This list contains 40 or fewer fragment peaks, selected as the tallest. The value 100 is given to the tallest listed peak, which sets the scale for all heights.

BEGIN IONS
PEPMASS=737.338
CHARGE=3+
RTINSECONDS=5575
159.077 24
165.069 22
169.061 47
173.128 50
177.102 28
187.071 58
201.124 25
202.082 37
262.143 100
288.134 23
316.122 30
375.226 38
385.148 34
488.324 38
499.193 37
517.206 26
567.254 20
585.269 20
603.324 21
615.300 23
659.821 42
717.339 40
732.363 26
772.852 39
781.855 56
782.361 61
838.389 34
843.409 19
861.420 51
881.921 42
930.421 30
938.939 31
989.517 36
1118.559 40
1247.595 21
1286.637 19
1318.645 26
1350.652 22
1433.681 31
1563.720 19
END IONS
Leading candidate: EGFNSLEDAEEKEEDLLDK (0.99)
Intensity explained: 78%
Bonds covered: 15 of 18
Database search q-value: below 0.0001
Protein match: 2Fe-2S ferredoxin (fdx, Q1LPL0)
Residues the ladder does not order: E1-G2, D15-L16, D18-K19
Fragment ions: 159.077 = a2, 169.061 = b2-H2O, 173.128 = internal SL-CO, 187.071 = b2, 201.124 = internal SL, 202.082 = internal NS, 262.143 = y2, 375.226 = y3, 517.206 = b5-H2O, 603.324 = y5, 615.300 = y10-H2O^2, 659.821 = y11^2, 717.339 = y12^2, 732.363 = y6, 772.852 = y13-H2O^2, 781.855 = y13^2, 782.361 = y13^2 M+1, 838.389 = y14^2, 843.409 = y7-H2O, 861.420 = y7, 881.921 = y15^2, 930.421 = y16-NH3^2, 938.939 = y16^2, 989.517 = y8, 1118.559 = y9, 1247.595 = y10, 1318.645 = y11, 1433.681 = y12

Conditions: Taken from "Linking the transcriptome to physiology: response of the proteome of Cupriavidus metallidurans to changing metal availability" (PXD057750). The sample originates from Cupriavidus metallidurans CH34. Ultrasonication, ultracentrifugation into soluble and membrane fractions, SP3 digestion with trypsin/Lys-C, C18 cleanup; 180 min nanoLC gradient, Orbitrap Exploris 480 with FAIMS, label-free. Recorded for this sample: medium: Tris-buffered mineral salt medium with sodium gluconate. Digest: trypsin. The spectra come from Orbitrap Exploris 480, and fragmentation was by HCD.